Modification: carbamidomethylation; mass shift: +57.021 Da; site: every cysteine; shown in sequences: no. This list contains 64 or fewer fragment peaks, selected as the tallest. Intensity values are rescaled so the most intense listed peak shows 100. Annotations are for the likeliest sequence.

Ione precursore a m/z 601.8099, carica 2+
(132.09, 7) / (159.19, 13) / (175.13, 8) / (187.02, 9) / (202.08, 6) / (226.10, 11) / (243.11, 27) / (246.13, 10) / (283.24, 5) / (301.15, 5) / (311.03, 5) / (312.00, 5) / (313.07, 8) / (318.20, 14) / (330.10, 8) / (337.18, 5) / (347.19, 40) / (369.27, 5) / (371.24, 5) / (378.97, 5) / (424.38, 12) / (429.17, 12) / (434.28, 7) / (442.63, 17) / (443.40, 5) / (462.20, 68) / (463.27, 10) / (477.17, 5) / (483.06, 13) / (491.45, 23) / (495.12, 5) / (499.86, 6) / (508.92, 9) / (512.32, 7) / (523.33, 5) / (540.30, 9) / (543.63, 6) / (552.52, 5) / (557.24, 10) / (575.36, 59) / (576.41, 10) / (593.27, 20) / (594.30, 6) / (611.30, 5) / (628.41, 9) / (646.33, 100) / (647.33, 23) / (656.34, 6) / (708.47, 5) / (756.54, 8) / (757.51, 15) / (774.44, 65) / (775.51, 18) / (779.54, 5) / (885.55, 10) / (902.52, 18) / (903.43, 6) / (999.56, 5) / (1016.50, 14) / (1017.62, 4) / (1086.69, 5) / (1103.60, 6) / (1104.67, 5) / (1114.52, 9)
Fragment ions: {"a2": 159.19, "y1": 175.13, "b2": 187.02, "y2": 246.13, "b3-H2O": 283.24, "b3": 301.15, "y3-NH3": 330.10, "y3": 347.19, "b4": 429.17, "y4": 462.20, "y4 13C": 463.27, "y9^2": 508.92, "b5-NH3": 540.30, "b5": 557.24, "y5": 575.36, "y5 13C": 576.41, "b6-NH3": 611.30, "b6 or y6-H2O": 628.41, "y6": 646.33, "y6 13C": 647.33, "y7": 774.44, "y7 13C": 775.51, "y8": 902.52, "y8 13C": 903.43, "y9-NH3": 999.56, "y9": 1016.50, "y9 13C": 1017.62, "y10": 1103.60, "y10 13C": 1104.67}
Candidate sequences:
* VSNQQAIDTAR (prob. 99%)
Chemical formula: C48H83N17O19
Calculated mass: 1201.6051 Da
Precursor mass error: +0.1 ppm
Intensity explained: 65%
Cleavages seen: 10 of 10
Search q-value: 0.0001
Neutral mass: 1201.605 Da
Order taken from the database: none

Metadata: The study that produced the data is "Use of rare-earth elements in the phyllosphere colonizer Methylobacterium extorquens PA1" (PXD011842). The sample was obtained from Methylorubrum extorquens PA1. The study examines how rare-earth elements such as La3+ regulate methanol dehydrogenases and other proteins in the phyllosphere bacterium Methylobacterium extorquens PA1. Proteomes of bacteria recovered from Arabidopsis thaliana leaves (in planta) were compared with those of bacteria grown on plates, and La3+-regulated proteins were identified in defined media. Conditions of this sample: strain: PA1; material: bacterial cells; setting: in planta (Arabidopsis thaliana phyllosphere). The proteins underwent trypsin digestion. Acquired on Orbitrap Fusion with HCD. MS2 resolution: low (0.5 m/z tolerance).